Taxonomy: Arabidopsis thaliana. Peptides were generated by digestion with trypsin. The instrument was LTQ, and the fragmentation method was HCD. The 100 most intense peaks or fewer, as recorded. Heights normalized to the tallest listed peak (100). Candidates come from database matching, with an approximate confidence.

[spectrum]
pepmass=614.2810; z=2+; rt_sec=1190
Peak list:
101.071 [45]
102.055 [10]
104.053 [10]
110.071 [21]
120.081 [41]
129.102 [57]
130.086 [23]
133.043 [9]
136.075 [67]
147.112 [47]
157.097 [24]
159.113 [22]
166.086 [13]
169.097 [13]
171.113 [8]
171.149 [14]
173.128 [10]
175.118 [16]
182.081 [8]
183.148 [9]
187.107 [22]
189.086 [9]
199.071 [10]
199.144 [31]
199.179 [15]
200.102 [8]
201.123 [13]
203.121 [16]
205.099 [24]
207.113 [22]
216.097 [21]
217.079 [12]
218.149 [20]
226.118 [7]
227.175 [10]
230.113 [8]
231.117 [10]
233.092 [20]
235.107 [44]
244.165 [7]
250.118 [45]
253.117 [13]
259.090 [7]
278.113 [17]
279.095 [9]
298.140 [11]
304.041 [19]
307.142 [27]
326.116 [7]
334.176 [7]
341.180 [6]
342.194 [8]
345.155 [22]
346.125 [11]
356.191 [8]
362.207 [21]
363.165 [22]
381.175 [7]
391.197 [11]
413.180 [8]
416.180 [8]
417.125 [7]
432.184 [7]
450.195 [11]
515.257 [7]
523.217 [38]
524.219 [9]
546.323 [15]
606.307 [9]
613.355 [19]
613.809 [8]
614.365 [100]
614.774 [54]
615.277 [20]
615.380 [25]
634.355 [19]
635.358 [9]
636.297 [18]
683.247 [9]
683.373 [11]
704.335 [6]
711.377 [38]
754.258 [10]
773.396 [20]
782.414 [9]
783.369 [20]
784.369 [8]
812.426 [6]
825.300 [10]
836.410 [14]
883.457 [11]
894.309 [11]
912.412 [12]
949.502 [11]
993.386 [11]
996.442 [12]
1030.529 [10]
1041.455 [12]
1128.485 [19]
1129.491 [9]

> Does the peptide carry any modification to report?
Modified: yes (carbamidomethylation on C9).

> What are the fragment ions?
* 147.112 = y1
* 307.142 = y2
* 523.217 = y4
* 636.297 = y5
* 783.369 = y6
* 912.412 = y7
* 1041.455 = y8
* 1128.485 = y9
* 187.107 = b2
* 129.102 = y1-H2O
* 130.086 = y1-NH3
* 169.097 = b2-H2O
* 298.140 = b3-H2O
* 159.113 = a2
* 346.125 = int(SEE)
* 102.055 = E immonium
* 120.081 = F immonium
* 133.043 = C(cam) immonium
* 524.219 = y4 iso1
* 784.369 = y6 iso1
* 1129.491 = y9 iso1

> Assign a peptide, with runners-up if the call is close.
VSEEFISEC[Carbamidomethyl]K
Match confidence: confident, 99%

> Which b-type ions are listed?
b2.